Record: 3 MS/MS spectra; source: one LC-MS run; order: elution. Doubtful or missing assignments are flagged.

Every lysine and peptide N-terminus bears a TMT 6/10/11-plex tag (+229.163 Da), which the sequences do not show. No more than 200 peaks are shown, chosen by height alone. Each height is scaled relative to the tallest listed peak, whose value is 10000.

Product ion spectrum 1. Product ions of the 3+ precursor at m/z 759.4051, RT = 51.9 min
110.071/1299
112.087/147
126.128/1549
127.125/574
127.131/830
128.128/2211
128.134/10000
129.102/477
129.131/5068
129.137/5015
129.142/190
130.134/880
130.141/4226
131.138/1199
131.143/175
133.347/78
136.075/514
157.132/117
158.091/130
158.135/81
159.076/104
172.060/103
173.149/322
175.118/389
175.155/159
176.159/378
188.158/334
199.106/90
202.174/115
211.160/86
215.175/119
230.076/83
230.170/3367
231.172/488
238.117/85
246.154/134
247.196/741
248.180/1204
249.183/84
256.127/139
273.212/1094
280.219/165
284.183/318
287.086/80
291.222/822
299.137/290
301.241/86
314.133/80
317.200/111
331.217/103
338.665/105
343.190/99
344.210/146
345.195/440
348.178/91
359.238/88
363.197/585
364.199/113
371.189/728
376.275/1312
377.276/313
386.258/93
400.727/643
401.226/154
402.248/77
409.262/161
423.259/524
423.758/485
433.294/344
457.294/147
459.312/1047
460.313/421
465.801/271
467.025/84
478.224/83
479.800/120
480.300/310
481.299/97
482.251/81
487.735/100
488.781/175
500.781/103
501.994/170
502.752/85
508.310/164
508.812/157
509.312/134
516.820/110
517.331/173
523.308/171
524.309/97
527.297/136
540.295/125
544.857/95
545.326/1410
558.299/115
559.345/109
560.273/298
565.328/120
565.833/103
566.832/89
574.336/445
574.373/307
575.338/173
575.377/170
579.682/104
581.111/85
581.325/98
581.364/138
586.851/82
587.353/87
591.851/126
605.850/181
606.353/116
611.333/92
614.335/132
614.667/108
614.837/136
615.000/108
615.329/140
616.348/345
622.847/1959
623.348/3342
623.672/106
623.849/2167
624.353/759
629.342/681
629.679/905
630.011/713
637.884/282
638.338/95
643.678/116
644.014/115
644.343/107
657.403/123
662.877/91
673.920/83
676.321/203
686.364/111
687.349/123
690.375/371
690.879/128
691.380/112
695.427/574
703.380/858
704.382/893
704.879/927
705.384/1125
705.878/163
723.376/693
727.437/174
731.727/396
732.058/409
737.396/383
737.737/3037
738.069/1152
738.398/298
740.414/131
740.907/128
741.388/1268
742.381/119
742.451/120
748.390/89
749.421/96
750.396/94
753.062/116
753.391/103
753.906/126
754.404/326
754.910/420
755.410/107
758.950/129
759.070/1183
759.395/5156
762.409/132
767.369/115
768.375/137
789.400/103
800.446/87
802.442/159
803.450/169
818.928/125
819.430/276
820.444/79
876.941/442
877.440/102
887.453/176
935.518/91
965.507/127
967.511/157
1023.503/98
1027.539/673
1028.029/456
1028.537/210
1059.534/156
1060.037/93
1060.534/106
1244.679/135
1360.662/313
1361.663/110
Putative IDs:
1. KEELGNDYVEDM(ox)K isolated at M+3 | 70%
2. something unlisted | 30%
Peak identities: 126.128 (tag reporter) | 127.125 (tag reporter) | 127.131 (tag reporter) | 128.128 (tag reporter) | 128.134 (tag reporter) | 129.131 (tag reporter) | 129.137 (tag reporter) | 129.142 (tag reporter) | 130.134 (tag reporter) | 130.141 (tag reporter) | 131.138 (tag reporter) | 131.143 (tag reporter) | 136.075 (immonium Y) | 230.170 (whole tag) | 231.172 (whole tag isotope) | 376.275 (y1+) | 377.276 (y1+ isotope) | 423.259 (b3++) | 423.758 (b3++ isotope) | 459.312 (y2-CH4SO+) | 460.313 (y2-CH4SO+ isotope) | 479.800 (b4++) | 480.300 (b4++ isotope) | 508.310 (b5++) | 508.812 (b5++ isotope) | 509.312 (b5++ 2nd isotope) | 523.308 (y2+) | 524.309 (y2+ isotope) | 565.328 (b6++) | 565.833 (b6++ isotope) | 574.336 (y3-CH4SO+) | 575.338 (y3-CH4SO+ isotope) | 614.335 (b7-NH3++) | 614.837 (b7-NH3++ isotope) | 622.847 (b7++) | 623.348 (b7++ isotope) | 623.849 (b7++ 2nd isotope) | 624.353 (b7++ 3rd isotope) | 638.338 (y3+) | 703.380 (y4-CH4SO+) | 704.382 (b8++) | 704.879 (b8++ isotope) | 705.384 (b8++ 2nd isotope) | 753.906 (b9++) | 754.404 (b9++ isotope) | 754.910 (b9++ 2nd isotope) | 755.410 (b9++ 3rd isotope) | 767.369 (y4+) | 768.375 (y4+ isotope) | 802.442 (y5-CH4SO+) | 803.450 (y5-CH4SO+ isotope) | 965.507 (y6-CH4SO+) | 1244.679 (b7+)

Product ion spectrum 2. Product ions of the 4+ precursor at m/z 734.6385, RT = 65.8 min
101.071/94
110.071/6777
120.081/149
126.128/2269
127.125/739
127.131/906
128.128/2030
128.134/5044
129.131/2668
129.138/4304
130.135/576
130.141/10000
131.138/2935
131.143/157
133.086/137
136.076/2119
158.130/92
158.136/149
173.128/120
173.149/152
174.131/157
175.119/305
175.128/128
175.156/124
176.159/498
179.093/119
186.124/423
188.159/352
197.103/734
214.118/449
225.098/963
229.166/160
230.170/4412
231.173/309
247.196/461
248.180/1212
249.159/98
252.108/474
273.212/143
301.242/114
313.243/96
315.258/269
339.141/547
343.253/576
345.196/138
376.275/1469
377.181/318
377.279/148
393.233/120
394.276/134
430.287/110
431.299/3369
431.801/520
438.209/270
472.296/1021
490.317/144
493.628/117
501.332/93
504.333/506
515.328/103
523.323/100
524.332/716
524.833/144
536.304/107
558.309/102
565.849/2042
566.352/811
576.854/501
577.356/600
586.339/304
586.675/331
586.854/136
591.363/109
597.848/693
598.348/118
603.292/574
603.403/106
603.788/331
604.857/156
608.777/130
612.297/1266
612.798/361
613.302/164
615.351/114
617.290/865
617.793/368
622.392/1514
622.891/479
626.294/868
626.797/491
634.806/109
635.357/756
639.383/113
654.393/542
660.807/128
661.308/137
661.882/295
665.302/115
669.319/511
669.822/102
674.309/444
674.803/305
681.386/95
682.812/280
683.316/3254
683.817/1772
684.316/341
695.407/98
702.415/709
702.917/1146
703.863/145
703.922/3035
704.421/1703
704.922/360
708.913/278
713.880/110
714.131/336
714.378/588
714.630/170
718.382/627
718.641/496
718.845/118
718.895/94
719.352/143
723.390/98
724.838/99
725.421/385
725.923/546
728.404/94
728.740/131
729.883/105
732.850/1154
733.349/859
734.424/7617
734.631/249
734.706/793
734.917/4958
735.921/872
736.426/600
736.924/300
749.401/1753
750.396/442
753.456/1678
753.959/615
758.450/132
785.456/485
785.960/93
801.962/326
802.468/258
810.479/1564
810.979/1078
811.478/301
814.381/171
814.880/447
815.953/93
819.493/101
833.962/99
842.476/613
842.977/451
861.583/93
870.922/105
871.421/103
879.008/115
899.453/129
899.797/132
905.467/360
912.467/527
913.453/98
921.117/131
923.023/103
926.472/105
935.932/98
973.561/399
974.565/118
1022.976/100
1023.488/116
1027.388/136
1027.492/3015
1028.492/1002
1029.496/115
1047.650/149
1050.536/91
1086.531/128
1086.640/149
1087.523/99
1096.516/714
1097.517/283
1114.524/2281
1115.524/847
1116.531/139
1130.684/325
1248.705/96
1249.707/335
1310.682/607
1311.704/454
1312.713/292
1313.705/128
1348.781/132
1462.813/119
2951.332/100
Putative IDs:
1. LEYNYN(deam)SHNVYIM(ox)ADKQK isolated at M+1 | 90%
Mods: deamidation on N6 and oxidation on M13
Chemical formula: C123[13C]12H207N28[15N]3O39S
Peak identities: 101.071 (immonium Q) | 110.071 (immonium H) | 126.128 (tag reporter) | 127.125 (tag reporter) | 127.131 (tag reporter) | 128.128 (tag reporter) | 128.134 (tag reporter) | 129.131 (tag reporter) | 129.138 (tag reporter) | 130.135 (tag reporter) | 130.141 (tag reporter) | 131.138 (tag reporter) | 131.143 (tag reporter) | 136.076 (immonium Y) | 186.124 (int NV-CO) | 197.103 (int SH-CO) | 214.118 (int NV) | 225.098 (int SH) | 230.170 (whole tag) | 231.173 (whole tag isotope) | 252.108 (int HN) | 315.258 (a1+) | 339.141 (int SHN) | 343.253 (b1+) | 376.275 (y1+) | 377.181 (int NVY) | 377.279 (y1+ isotope) | 431.299 (y3++) | 431.801 (y3++ isotope) | 438.209 (int SHNV) | 472.296 (b2+) | 504.333 (y2+) | 515.328 (y5-H2O++) | 524.332 (y5++) | 524.833 (y5++ isotope) | 565.849 (y6-CH4SO++) | 566.352 (y6-CH4SO++ isotope) | 597.848 (y6++) | 598.348 (y6++ isotope) | 617.290 (b8-H2O++) | 617.793 (b8-H2O++ isotope) | 622.392 (y7-CH4SO++) | 622.891 (y7-CH4SO++ isotope) | 626.294 (b8++) | 626.797 (b8++ isotope) | 635.357 (b3+) | 654.393 (y7++) | 674.309 (b9-H2O++) | 683.316 (b9++) | 683.817 (b9++ isotope) | 684.316 (b9++ 2nd isotope) | 718.382 (precursor-CH4SO++++) | 729.883 (precursor-H2O++++) | 732.850 (b10++) | 733.349 (b10++ isotope) | 749.401 (b4+) | 753.456 (y9-CH4SO++) | 753.959 (y9-CH4SO++ isotope) | 785.456 (y9++) | 785.960 (y9++ isotope) | 810.479 (y10-CH4SO++) | 810.979 (y10-CH4SO++ isotope) | 811.478 (y10-CH4SO++ 2nd isotope) | 814.381 (b11++) | 814.880 (b11++ isotope) | 833.962 (y10-NH3++) | 842.476 (y10++) | 842.977 (y10++ isotope) | 861.583 (y3+) | 870.922 (b12++) | 871.421 (b12++ isotope) | 912.467 (b5+) | 935.932 (b13-NH3++) | 1027.492 (b6+) | 1028.492 (b6+ isotope) | 1029.496 (b6+ 2nd isotope) | 1047.650 (y5+) | 1086.531 (a7+) | 1096.516 (b7-H2O+) | 1097.517 (b7-H2O+ isotope) | 1114.524 (b7+) | 1115.524 (b7+ isotope) | 1116.531 (b7+ 2nd isotope) | 1130.684 (y6-CH4SO+)

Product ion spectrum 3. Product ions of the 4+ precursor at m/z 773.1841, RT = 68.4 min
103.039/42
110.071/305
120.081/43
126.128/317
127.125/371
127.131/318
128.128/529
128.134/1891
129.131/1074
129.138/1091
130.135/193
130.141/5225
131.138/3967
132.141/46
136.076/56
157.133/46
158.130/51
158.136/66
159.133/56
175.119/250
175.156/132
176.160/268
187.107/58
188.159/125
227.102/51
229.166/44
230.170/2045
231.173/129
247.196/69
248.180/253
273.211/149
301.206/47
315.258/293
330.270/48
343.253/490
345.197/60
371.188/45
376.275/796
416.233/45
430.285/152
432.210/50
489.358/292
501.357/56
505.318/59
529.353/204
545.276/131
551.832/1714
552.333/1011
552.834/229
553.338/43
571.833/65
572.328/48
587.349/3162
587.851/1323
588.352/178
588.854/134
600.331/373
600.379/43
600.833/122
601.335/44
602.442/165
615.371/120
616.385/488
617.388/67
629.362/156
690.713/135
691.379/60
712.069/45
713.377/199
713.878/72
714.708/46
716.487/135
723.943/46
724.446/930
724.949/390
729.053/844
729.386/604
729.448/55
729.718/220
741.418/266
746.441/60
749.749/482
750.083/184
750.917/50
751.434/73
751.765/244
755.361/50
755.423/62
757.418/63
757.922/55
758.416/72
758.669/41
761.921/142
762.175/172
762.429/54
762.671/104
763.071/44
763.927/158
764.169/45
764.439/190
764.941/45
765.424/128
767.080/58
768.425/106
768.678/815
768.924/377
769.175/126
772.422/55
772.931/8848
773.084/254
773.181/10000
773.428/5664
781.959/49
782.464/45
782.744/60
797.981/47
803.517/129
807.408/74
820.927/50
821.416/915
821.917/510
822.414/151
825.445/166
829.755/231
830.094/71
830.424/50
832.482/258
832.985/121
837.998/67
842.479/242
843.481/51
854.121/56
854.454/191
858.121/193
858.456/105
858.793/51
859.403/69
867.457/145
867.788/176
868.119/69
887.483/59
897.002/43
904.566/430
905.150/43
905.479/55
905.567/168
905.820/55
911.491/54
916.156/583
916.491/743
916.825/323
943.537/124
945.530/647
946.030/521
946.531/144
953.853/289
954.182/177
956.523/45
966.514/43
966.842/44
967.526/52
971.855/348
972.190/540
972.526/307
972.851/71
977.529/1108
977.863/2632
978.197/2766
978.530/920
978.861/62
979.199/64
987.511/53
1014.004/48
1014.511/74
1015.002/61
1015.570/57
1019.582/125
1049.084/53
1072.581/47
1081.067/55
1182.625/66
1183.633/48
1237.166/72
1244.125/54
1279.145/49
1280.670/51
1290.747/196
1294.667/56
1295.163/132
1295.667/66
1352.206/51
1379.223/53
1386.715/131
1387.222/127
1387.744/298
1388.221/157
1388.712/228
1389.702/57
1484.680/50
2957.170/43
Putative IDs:
1. ISVSPENSRPETDAKDTSNLLK isolated at M+1 | 99%
Mods: only the fixed ones
Chemical formula: C124[13C]12H229N32[15N]3O45
Peak identities: 126.128 (tag reporter) | 127.125 (tag reporter) | 127.131 (tag reporter) | 128.128 (tag reporter) | 128.134 (tag reporter) | 129.131 (tag reporter) | 129.138 (tag reporter) | 130.135 (tag reporter) | 130.141 (tag reporter) | 131.138 (tag reporter) | 132.141 (tag reporter isotope) | 230.170 (whole tag) | 231.173 (whole tag isotope) | 315.258 (a1+) | 343.253 (b1+) | 376.275 (y1+) | 430.285 (b2+) | 489.358 (y2+) | 501.357 (a3+) | 529.353 (b3+) | 600.331 (b9++) | 600.833 (b9++ isotope) | 601.335 (b9++ 2nd isotope) | 602.442 (y3+) | 616.385 (b4+) | 617.388 (b4+ isotope) | 690.713 (b15+++) | 713.377 (b11++) | 713.878 (b11++ isotope) | 716.487 (y4+) | 724.446 (y9++) | 724.949 (y9++ isotope) | 729.053 (b16+++) | 729.386 (b16+++ isotope) | 729.718 (b16+++ 2nd isotope) | 749.749 (y16+++) | 750.083 (y16+++ isotope) | 768.425 (precursor-H2O++++) | 768.678 (precursor-NH3++++) | 768.924 (precursor-NH3++++ isotope) | 769.175 (precursor-NH3++++ 2nd isotope) | 772.931 (precursor++++) | 773.181 (precursor++++ isotope) | 773.428 (precursor++++ 2nd isotope) | 781.959 (y10++) | 782.464 (y10++ isotope) | 803.517 (y5+) | 821.416 (b13++) | 821.917 (b13++ isotope) | 822.414 (b13++ 2nd isotope) | 829.755 (b19+++) | 830.094 (b19+++ isotope) | 830.424 (b19+++ 2nd isotope) | 832.482 (y11++) | 832.985 (y11++ isotope) | 842.479 (b6+) | 843.481 (b6+ isotope) | 854.121 (y19+++) | 854.454 (y19+++ isotope) | 867.457 (b20+++) | 867.788 (b20+++ isotope) | 868.119 (b20+++ 2nd isotope) | 897.002 (y12++) | 904.566 (y6+) | 905.150 (b21+++) | 905.479 (b21+++ isotope) | 905.567 (y6+ isotope) | 905.820 (b21+++ 2nd isotope) | 916.156 (y21+++) | 916.491 (y21+++ isotope) | 916.825 (y21+++ 2nd isotope) | 945.530 (y13++) | 946.030 (y13++ isotope) | 946.531 (y13++ 2nd isotope) | 956.523 (b7+) | 1019.582 (y7+) | 1182.625 (b9-NH3+) | 1183.633 (b9-NH3+ isotope) | 1237.166 (y18++) | 1280.670 (y19++)

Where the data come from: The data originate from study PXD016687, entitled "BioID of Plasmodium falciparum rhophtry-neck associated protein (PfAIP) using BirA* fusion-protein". The sample was sourced from Plasmodium falciparum. The study characterises the rhoptry protein ARO and its interacting protein AIP in Plasmodium falciparum and their role in red blood cell invasion. Proximity biotinylation (DiQ-BioID) was used: parasites expressing PfAIP-2xFKBP-GFP and a mCherry-FRB-BirA* ligase were split into rapalog-treated and untreated cultures, biotinylated proteins were enriched and compared by TMT labelling. Schizont-stage infected erythrocytes purified, lysed; streptavidin pull-down of biotinylated proteins, on-bead trypsin digestion, TMT6plex labelling and pooling; nanoLC C18 (HSS T3), Q Exactive Plus, positive DDA. Recorded for this sample: material: schizont-infected erythrocytes; genotype: PfAIP-2xFKBP-GFP with mCherry-FRB-BirA* ligase; extract: streptavidin enrichment of biotinylated proteins; method: TMT labelling, nanoLC-MS/MS Q Exactive Plus, positive DDA; mixed samples: rapalog-treated and untreated. The protease used was trypsin.